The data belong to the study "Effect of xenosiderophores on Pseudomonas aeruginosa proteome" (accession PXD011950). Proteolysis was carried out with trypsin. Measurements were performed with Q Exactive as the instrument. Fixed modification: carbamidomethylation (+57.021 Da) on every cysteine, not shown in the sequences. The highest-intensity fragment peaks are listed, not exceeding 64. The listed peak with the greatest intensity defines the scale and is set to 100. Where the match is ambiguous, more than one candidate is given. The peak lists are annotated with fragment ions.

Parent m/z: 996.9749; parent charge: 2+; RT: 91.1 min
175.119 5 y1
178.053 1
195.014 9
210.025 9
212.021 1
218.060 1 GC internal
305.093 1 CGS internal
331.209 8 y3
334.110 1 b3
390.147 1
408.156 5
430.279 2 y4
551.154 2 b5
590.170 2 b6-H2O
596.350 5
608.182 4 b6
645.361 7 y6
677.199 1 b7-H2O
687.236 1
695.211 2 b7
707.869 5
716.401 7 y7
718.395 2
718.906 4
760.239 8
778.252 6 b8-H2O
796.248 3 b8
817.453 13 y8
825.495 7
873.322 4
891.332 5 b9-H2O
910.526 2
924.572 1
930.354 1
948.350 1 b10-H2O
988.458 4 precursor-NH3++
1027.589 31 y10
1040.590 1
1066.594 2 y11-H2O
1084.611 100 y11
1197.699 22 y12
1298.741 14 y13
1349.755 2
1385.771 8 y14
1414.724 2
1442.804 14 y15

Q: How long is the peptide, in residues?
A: A total of 20 residues.

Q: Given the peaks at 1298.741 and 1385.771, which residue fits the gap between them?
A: A gap of 87.030 fits serine (S), residue mass 87.032.

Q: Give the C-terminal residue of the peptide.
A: Arginine [R].

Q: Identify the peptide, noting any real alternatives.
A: SDMGCGSTIGPITASQVGVR (almost certain)